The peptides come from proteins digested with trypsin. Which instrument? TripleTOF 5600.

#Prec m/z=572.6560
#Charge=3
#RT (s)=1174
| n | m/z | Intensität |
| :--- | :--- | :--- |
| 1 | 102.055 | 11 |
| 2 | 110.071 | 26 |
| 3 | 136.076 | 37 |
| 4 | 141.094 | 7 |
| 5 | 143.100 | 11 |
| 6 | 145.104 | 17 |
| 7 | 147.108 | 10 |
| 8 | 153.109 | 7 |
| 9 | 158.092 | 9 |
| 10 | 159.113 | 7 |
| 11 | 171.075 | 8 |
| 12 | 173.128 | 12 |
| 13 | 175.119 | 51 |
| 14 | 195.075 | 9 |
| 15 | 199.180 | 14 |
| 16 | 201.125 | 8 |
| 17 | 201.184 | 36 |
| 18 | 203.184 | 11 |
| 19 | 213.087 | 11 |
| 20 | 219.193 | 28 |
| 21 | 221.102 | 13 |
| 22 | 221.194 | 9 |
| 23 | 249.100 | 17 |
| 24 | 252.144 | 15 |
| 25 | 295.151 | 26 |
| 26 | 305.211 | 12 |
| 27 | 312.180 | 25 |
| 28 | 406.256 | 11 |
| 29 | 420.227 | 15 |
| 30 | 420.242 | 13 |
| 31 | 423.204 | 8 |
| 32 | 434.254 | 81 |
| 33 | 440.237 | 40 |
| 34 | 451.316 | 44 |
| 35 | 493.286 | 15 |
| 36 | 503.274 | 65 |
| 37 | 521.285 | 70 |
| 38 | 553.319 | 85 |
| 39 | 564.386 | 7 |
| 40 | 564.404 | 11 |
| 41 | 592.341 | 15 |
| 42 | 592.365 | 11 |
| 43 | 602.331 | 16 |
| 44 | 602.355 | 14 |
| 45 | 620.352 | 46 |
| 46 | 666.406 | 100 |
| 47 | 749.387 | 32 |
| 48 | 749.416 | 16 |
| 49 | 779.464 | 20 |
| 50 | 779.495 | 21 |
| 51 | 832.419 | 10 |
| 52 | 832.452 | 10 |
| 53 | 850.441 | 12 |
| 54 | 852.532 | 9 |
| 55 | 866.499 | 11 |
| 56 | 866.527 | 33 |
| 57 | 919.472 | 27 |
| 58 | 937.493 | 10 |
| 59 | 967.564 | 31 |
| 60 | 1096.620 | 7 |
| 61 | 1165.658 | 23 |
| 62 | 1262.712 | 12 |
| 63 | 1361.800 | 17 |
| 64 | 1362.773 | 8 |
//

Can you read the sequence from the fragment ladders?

The neutral mass calculated from the precursor m/z 572.6560 and charge 3+ is 1714.946 Da.

y ladder from the C-terminus, baseline water + proton = 19.018:
y1 175.119: +156.101 = R
y2 312.180: +137.061 = H
y3 440.237: +128.057 = Q
y4 553.319: +113.082 = L/I
y5 666.406: +113.087 = L/I
y6 779.495: +113.089 = L/I
y7 866.527: +87.032 = S
y8 967.564: +101.037 = T
y9 1096.620: +129.056 = E
Spacing between the final y ion and MH+: 619.33 = tentatively E + W, after taking off the terminal +304.21, order unknown

b ladder, read from the N-terminal end, beginning with a proton (1.007):
b1 434.254: +433.247 = E with the terminal +304.21
b2 521.285: +87.031 = S
b3 620.352: +99.067 = V
b4 749.387: +129.035 = E
b5 850.441: +101.054 = T

(itraq8)-ESVETSLLLQHR matches; calculated mass 1714.952 Da. Note that the steps do not separate L from I.

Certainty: 0.99
Peak annotations:
175.119: y1
312.180: y2
440.237: y3
553.319: y4
666.406: y5
779.495: y6
866.527: y7
967.564: y8
1096.620: y9
434.254: b1
521.285: b2
620.352: b3
749.387: b4
850.441: b5
937.493: b6
158.092: y1-NH3
295.151: y2-NH3
423.204: y3-NH3
503.274: b2-H2O
602.355: b3-H2O
832.419: b5-H2O
919.472: b6-H2O
406.256: a1
493.286: a2
592.365: a3
173.128: internal-SL-CO
201.125: internal-SL
102.055: imm(E)
110.071: imm(H)
305.211: intact tag